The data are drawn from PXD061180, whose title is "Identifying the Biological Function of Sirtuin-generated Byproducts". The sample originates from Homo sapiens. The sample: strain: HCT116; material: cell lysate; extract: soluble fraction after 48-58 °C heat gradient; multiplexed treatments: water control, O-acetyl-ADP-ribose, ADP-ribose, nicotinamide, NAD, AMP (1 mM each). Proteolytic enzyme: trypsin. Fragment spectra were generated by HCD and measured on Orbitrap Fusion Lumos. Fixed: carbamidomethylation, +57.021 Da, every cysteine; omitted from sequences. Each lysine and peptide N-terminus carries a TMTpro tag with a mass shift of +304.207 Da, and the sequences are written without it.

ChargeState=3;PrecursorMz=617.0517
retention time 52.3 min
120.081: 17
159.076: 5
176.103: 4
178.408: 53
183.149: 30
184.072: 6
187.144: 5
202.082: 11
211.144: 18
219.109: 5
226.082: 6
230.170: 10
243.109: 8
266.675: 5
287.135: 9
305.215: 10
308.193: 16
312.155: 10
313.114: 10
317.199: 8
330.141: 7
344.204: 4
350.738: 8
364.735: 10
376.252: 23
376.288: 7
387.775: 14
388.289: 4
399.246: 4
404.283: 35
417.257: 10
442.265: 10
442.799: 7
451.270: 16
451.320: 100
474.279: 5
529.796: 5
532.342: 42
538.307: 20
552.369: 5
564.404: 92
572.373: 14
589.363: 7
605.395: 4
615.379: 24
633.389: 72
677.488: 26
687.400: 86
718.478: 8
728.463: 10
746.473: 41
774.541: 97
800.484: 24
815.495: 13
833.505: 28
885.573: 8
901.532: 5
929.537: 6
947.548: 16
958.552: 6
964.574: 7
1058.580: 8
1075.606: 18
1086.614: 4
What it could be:
- VQTLSNQPLLK: very high
Theoretical neutral mass: 1848.1330 Da
Precursor mass error: +0.2 ppm
Protein match: Cell cycle and apoptosis regulator protein 2 (CCAR2, Q8N163)
Residues: 113-123
Precursor neutral mass: 1848.133 Da
Order taken from the database: none
Labelled peaks:
451.320,y1
774.541,y4
564.404,y2
633.389,b3
532.342,b2
746.473,b4
404.283,b1
183.149,internal PL-CO
833.505,b5
677.488,y3
615.379,b3-H2O
211.144,internal PL
1075.606,b7
947.548,b6
387.775,y4^2+
815.495,b5-H2O
202.082,internal SN
728.463,b4-H2O
305.215,cleaved tag
243.109,internal NQ
1058.580,b7-NH3
718.478,a4
885.573,y5-NH3
330.141,internal SNQ
376.288,a1
929.537,b6-H2O
184.072,internal SN-H2O
605.395,a3